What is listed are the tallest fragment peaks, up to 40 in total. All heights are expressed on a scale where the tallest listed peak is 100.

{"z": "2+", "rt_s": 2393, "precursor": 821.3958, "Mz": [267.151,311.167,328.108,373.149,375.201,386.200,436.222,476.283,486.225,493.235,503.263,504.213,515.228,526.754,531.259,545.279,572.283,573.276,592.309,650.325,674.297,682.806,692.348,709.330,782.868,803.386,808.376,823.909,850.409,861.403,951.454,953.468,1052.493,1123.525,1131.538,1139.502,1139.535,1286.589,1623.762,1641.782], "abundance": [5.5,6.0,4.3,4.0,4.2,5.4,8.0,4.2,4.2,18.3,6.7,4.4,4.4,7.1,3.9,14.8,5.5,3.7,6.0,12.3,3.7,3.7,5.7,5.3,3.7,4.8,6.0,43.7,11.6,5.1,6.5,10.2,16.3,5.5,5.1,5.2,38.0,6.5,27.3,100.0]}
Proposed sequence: AGLNFSTTSNGVGSSSR
Certainty: confident
Modified residues: none | Formula: C66H108N22O27 | Calculated monoisotopic mass: 1640.7754 Da | Mass error: +1.0 ppm | Share of listed intensity explained: 56% | Backbone bonds with an ion: 8 of 16 | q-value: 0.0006 | Protein match: SusC/RagA family TonB-linked outer membrane protein (BKM63_11320, A0A1J7CKU4) | Taxon: Flavobacterium johnsoniae | Observed mass: 1640.777 Da | Order not shown by the fragments: A1-N4, S9-G11, S14-R17
Ions assigned: 375.201 (internal LNF), 436.222 (y4), 493.235 (y5), 503.263 (b5), 526.754 (y11++), 572.283 (b6-H2O), 573.276 (b6-NH3), 592.309 (y6), 850.409 (y9), 861.403 (b9-H2O), 951.454 (y10), 1052.493 (y11), 1131.538 (b12-H2O), 1139.535 (y12), 1286.589 (y13), 1641.782 (precursor)

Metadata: The sample under study is from Flavobacterium johnsoniae. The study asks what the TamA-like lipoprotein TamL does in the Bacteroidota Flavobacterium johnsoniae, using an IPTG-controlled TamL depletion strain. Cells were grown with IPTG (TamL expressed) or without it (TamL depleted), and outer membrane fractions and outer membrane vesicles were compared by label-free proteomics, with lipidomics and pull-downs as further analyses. Conditions of this sample: medium: CYE medium. Proteins were proteolysed with trypsin. MS used: timsTOF Pro.